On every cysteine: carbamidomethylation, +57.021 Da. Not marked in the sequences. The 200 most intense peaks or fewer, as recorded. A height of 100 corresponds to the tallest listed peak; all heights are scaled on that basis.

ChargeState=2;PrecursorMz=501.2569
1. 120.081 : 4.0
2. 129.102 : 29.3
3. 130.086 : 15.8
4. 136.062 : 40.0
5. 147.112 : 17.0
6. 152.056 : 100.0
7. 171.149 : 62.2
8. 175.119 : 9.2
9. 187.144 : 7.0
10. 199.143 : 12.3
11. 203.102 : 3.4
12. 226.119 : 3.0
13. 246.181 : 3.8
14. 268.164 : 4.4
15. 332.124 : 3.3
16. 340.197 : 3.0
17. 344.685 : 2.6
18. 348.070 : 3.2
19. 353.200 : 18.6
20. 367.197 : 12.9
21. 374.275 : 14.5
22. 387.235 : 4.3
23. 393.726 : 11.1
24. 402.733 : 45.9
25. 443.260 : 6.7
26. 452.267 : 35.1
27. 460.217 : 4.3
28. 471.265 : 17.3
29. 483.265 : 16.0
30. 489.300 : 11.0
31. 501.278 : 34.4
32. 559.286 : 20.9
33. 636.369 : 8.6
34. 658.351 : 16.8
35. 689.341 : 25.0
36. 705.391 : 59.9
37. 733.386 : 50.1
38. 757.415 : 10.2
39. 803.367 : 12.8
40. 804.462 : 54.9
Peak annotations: 120.081: imm. F | 129.102: y1-H2O+ | 130.086: y1-NH3+ | 147.112: y1+ | 171.149: a2+ | 199.143: b2+ | 246.181: y2+ | 268.164: b3-H3PO4+ | 353.200: y6-H3PO4++ | 374.275: y3+ | 402.733: y7-H3PO4++ | 452.267: p-H3PO4++ | 489.300: y4+ | 636.369: y5+ | 658.351: b6-H3PO4+ | 705.391: y6-H3PO4+ | 757.415: b7-H3PO4+ | 803.367: y6+ | 804.462: y7-H3PO4+
Rank 1: VVS(+79.97)FDKVK (secure, 99%)
Modifications: phosphorylation on S3
Chemical formula: C43H73N10O15P
Calculated mass: 1000.4994 Da
Precursor error: -0.2 ppm
Bonds covered: 6 of 7
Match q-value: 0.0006
Organism: Homo sapiens
Observed mass: 1000.499 Da
Order not shown by the fragments: none

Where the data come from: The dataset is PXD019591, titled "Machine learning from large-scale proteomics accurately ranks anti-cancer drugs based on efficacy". organism=Homo sapiens. Experimental condition: material: cancer cell line. Enzyme: trypsin. Instrument of acquisition: Q Exactive Plus.